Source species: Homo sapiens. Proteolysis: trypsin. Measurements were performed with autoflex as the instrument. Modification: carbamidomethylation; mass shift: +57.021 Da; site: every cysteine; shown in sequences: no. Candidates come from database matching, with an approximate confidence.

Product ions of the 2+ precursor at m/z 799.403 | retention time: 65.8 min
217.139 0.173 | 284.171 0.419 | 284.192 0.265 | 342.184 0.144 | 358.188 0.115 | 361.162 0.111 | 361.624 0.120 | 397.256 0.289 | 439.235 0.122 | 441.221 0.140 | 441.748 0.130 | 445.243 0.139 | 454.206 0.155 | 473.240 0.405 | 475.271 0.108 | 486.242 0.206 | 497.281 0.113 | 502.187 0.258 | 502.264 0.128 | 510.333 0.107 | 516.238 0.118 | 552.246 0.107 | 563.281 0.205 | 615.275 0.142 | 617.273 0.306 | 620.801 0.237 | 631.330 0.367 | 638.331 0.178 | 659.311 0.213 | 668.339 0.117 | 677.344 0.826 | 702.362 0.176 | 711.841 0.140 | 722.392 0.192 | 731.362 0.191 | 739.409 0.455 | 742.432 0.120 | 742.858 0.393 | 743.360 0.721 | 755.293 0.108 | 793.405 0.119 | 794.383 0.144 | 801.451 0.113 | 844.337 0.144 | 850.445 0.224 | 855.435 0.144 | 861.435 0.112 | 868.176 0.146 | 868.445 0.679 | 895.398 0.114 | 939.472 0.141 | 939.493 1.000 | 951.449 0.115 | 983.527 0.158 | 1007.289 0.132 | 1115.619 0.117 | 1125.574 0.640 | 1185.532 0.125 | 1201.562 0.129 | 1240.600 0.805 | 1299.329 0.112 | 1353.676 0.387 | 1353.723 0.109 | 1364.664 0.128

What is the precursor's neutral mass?
Taking the proton mass 1.00728 off the m/z and then multiplying by 2 gives 1596.791 Da.

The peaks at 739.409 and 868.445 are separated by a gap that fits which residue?
A residue mass of 129.043, that of glutamate (E), matches the observed gap of 129.036.

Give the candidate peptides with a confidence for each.
#1 LMLDWAEDNLIHK	high, 99%

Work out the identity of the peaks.
217.14 is a2 | 284.17 is y2 | 397.26 is y3 | 473.24 is b4 | 510.33 is y4 | 563.28 is y9 2+ | 620.80 is y10 2+ | 631.33 is a5 | 659.31 is b5 | 668.34 is y11-H2O 2+ | 677.34 is y11 2+ | 722.39 is y6-NH3 | 739.41 is y6 | 742.86 is y12 2+ | 850.45 is y7-H2O | 868.45 is y7 | 939.49 is y8 | 1125.57 is y9 | 1201.56 is b10 | 1240.60 is y10 | 1353.68 is y11

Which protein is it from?
NACHT, LRR and PYD domains-containing protein 2 (NLRP2, Q9NX02), residues 226 to 238.

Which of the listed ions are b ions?
b4, b5 and b10.

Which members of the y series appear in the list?
y2, y3, y4, y6, y7, y8, y9, y10, y11 and y12.